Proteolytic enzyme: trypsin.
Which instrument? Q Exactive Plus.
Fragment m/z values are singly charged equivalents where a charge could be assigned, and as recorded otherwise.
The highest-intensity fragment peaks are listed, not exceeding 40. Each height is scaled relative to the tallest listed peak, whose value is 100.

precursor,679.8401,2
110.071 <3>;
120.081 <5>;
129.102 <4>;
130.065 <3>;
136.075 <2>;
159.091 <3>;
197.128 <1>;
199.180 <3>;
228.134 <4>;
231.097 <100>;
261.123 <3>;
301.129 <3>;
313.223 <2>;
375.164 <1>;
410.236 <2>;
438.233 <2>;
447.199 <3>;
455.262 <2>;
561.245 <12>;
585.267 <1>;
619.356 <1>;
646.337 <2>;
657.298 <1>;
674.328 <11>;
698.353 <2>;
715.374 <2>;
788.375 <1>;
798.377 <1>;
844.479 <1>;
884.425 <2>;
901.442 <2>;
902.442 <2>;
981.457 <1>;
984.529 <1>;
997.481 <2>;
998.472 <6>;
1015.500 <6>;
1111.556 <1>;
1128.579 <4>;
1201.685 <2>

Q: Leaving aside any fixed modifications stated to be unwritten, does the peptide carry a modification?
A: No, nothing to report.

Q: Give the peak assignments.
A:
- y(2), 231.097
- internal-NPYW, 561.245
- internal-PYWNI, 674.328
- b(9), 1015.500
- b(9)-NH3, 998.472
- b(10), 1128.579
- b(3), 228.134
- internal-PYW, 447.199
- internal-WN, 301.129
- Imm-W, 159.091
- internal-PY, 261.123
- Imm-Y, 136.075
- b(8)-NH3, 884.425
- b(8) isotope, 902.442
- b(7)-NH3, 698.353
- b(7), 715.374
- b(8), 901.442
- b(5), 455.262
- b(5)-NH3, 438.233
- b(9)-H2O, 997.481
- b(10)-NH3, 1111.556
- internal-NPY, 375.164

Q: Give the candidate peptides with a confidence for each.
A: LGGLNPYWNIPD 0.99

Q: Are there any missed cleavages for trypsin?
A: Count: 0.

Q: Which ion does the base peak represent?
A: m/z 231.097 is y(2): the last 2 residues (PD), charge 1+.

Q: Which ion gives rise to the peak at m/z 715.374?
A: The peak at m/z 715.374 is b(7): the first 7 residues (LGGLNPY), charge 1+.